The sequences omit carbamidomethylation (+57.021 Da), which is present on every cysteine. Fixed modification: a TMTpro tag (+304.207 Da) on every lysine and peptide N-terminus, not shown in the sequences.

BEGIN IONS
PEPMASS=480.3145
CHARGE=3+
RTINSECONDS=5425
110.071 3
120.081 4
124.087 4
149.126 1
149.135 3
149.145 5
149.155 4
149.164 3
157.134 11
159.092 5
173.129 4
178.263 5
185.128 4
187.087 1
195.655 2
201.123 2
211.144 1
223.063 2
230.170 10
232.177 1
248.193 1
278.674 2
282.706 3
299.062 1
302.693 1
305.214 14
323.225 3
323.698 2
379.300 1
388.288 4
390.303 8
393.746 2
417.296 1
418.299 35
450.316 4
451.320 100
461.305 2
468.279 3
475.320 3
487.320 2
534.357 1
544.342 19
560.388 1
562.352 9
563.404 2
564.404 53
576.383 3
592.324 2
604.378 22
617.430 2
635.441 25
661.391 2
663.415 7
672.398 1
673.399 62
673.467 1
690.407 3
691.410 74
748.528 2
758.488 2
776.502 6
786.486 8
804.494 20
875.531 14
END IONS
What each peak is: 451.320 y1 +K, 564.404 y2 +L, 282.706 y2++, 635.441 y3 +A, 748.528 y4 +L, 418.299 b1 +L, 604.378 b2 +W, 691.410 b3 +S, 804.494 b4 +L, 875.531 b5 +A, 617.430 y3-H2O, 673.399 b3-H2O, 786.486 b4-H2O, 390.303 a1, 576.383 a2, 663.415 a3, 776.502 a4, 157.134 internal LA-CO, 173.129 internal SL-CO, 185.128 internal LA, 201.123 internal SL, 159.092 imm(W), 305.214 cleaved tag
ID: LWSLALK
How sure: very high, 99%
Cleavages seen: 6 of 6; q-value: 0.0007; Protein's organism: Mus musculus; Observed mass: 1437.922 Da; Stretches of unproven order: none

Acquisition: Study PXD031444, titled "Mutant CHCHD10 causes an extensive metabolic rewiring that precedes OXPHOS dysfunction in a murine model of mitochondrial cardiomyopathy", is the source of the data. Source species: Mus musculus. The sample: material: heart. Digested with trypsin. Data were collected with HCD fragmentation on Orbitrap Fusion Lumos.